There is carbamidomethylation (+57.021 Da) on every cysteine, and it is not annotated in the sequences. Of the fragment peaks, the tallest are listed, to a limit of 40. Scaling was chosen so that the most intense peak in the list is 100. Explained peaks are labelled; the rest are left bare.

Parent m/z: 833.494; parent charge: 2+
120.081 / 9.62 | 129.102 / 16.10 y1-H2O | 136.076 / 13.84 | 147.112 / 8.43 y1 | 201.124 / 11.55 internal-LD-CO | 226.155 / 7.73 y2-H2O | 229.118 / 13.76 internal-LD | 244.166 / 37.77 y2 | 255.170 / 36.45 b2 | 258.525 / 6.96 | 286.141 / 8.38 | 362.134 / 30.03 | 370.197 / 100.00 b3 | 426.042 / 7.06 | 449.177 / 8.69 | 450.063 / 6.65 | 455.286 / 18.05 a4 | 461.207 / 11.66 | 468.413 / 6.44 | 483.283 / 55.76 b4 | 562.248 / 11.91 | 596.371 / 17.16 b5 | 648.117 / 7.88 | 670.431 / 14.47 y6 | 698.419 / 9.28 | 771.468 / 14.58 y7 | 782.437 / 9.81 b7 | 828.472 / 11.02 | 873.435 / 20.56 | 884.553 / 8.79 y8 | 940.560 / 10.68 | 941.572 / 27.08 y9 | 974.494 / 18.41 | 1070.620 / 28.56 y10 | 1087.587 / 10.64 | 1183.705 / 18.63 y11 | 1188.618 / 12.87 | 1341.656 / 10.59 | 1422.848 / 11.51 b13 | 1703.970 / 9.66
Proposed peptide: (fo)-LLDLLEGLTGQKLPK
Probability: 0.90
Alternative assignments: none in contention
Monoisotopic mass: 1664.9713 Da
Explained intensity: 65%
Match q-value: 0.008
Measured neutral mass: 1664.973 Da
Order not fixed by the main ion series: L1-L2, G10-L13

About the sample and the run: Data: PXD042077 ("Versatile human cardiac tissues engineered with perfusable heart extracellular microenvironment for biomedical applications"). Sample organism: Sus scrofa domesticus. Decellularized porcine heart extracellular matrix (HEM) hydrogel, used as a scaffold for engineered human cardiac tissues, was profiled by bottom-up proteomics. The design tests reproducibility across production batches from one donor (A#1–A#3) and across different donor hearts (A, B, C). Protease used: trypsin. Instrument used: Q Exactive HF. Fragmentation used: HCD.